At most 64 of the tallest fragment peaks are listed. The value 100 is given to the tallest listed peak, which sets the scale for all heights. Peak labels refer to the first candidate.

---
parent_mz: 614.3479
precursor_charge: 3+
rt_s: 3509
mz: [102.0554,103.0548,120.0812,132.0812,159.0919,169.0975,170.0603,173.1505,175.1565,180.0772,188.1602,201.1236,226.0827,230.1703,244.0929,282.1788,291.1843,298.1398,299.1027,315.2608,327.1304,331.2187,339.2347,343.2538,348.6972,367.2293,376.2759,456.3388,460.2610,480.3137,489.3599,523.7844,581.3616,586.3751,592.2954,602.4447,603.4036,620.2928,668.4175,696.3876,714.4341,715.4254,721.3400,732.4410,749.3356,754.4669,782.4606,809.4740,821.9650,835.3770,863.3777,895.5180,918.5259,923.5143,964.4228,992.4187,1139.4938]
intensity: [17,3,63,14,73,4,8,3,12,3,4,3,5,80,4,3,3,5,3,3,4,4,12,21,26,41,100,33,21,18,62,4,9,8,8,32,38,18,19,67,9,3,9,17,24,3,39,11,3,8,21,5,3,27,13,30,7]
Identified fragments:
- y1, 376.2759
- y2, 489.3599
- y3, 603.4036
- y4, 732.4410
- y5, 918.5259
- b1, 367.2293
- b2, 480.3137
- b3, 581.3616
- b3(2+), 291.1843
- b4, 696.3876
- b4(2+), 348.6972
- b5, 809.4740
- b6, 923.5143
- y3-NH3, 586.3751
- y4-H2O, 714.4341
- y4-NH3, 715.4254
- b3-H2O(2+), 282.1788
- a1, 339.2347
- a6, 895.5180
- int(EN-H2O), 226.0827
- int(EN), 244.0929
- imm. E, 102.0554
- imm. W, 159.0919
- intact tag, 230.1703
Putative peptide: [TMT6plex]-HLTDLNWENLK[TMT6plex] (prob. 99%)
Chemical formula: C78[13C]8H135N19[15N]2O23
Mass error: -1.6 ppm
Matched intensity: 59%
Bonds covered: 10 of 10
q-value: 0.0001
From protein: creatine kinase (ckmb, A8E5L0)
Location: 105-115
Precursor neutral mass: 1840.022 Da
Residues the ladder does not order: none
Probably mixed in: [TMT6plex]-TEC[Carbamidomethyl]ENEFVLIK[TMT6plex]/3 at m/z 614.00, with b2 460.2610, y3 602.4447, b3 620.2928, b4 749.3356, b5 863.3777, b6 992.4187, b7 1139.4938

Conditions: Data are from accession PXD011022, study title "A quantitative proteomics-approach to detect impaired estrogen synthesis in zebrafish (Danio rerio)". Sampled organism(s): Danio rerio. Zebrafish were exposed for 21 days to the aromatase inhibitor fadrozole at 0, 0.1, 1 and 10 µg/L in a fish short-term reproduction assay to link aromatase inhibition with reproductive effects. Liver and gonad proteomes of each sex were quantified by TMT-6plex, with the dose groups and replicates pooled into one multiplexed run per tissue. Sample details: material: liver; time: 21 days exposure. Digestion protease: trypsin. Instrument of acquisition: Q Exactive.